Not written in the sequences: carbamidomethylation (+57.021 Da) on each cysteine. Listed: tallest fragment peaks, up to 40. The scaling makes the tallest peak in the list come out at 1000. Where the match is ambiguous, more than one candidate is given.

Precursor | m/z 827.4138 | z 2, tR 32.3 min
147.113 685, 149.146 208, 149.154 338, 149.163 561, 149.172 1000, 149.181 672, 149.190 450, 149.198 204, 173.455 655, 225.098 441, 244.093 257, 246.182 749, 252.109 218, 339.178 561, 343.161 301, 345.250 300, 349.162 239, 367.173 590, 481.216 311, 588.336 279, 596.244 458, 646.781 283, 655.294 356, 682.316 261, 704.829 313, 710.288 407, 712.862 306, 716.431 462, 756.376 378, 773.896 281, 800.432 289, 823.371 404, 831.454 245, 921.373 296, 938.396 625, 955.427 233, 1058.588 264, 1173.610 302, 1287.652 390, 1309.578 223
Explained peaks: y1 +K (147.113); y2 +V (246.182); y3 +V (345.250); y5 +NE (588.336); y6 +K (716.431); y7 +D (831.454); y9 +NL (1058.588); y10 +D (1173.610); y11 +N (1287.652); y12++ +H (712.862); y13++ +S (756.376); b4 (367.173); b5 +N (481.216); b6 +D (596.244); b7 +N (710.288); b8 +L (823.371); b9 +D (938.396); b12 +KNE (1309.578); b12++ (655.294); b13++ +V (704.829); b4-H2O (349.162); b9-NH3 (921.373); b12-NH3++ (646.781); a4 (339.178); int SH (225.098); int NE (244.093); int HN (252.109); int DNL (343.161)
Possible sequences:
1. AASHNDNLDKNEVVK, 99%
Modifications: none; Monoisotopic mass: 1652.8118 Da; Backbone bonds with an ion: 12 of 14; Organism: Fusobacterium nucleatum; Neutral mass: 1652.813 Da; Order taken from the database: N11-E12

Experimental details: organism=Fusobacterium nucleatum subsp. nucleatum ATCC 23726. Conditions of this sample: strain: ATCC 23726; material: cells; genome: NZ_CP028109.1. For digestion, trypsin was used. Run on Orbitrap Fusion, fragmented with HCD.